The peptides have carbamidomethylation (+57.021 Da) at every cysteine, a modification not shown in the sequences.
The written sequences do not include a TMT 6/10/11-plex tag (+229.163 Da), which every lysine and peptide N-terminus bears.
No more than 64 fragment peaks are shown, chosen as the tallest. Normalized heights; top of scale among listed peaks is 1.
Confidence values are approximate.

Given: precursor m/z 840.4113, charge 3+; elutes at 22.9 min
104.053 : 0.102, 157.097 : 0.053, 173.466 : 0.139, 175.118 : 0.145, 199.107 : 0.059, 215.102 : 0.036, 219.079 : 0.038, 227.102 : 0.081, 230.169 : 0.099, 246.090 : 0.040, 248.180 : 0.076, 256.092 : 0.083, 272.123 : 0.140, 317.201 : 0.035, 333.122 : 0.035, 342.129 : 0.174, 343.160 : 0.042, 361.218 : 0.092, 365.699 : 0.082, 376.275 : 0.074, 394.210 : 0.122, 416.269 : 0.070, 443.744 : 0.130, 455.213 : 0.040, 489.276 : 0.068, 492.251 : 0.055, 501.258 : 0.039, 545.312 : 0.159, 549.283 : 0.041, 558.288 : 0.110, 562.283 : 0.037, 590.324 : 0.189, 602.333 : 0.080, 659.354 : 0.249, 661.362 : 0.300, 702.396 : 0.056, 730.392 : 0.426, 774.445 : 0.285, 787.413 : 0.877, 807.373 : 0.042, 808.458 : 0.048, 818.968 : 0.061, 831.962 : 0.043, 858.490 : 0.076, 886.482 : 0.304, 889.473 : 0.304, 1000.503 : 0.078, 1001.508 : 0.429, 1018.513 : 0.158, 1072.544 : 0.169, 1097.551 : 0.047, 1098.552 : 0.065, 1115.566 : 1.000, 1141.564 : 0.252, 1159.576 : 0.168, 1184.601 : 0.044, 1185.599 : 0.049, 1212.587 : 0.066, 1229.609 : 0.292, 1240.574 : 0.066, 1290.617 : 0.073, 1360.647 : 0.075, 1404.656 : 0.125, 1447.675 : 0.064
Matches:
1. SVEGGAGVDASMNPEDLATQSVR (prob. 0.99)
PTMs: only the fixed ones
Monoisotopic mass: 2518.2172 Da
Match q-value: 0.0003
Source protein: Septin-type G domain-containing protein (CTHT_0011000, G0S0R8)
Protein positions: 294-316
Taxon: Chaetomium thermophilum
Peak identities:
  104.053 imm(M)
  157.097 int. GV
  175.118 y1
  199.107 int. PE-CO
  215.102 int. VD
  219.079 int. SM
  227.102 int. PE
  230.169 cleaved tag
  246.090 int. MN
  272.123 int. GVD
  317.201 b1
  333.122 int. SMN
  342.129 int. PED
  343.160 int. VEGG
  361.218 y3
  416.269 b2
  455.213 int. PEDL
  489.276 y4
  545.312 b3
  549.283 y10-H2O++
  558.288 y10++
  590.324 y5
  602.333 b4
  659.354 b5
  661.362 y6
  702.396 a6
  730.392 b6
  774.445 y7
  787.413 b7
  858.490 a8
  886.482 b8
  889.473 y8
  1000.503 y9-H2O
  1001.508 b9
  1018.513 y9
  1072.544 b10
  1097.551 y10-H2O
  1115.566 y10
  1141.564 b11-H2O
  1159.576 b11
  1212.587 y11-NH3
  1229.609 y11
  1290.617 b12
  1360.647 y12
  1404.656 b13
  1447.675 y13

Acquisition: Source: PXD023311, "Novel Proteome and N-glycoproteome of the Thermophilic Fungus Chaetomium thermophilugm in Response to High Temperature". Taxon: Thermochaetoides thermophila. Digestion: trypsin. Run on Q Exactive Plus, fragmented with HCD.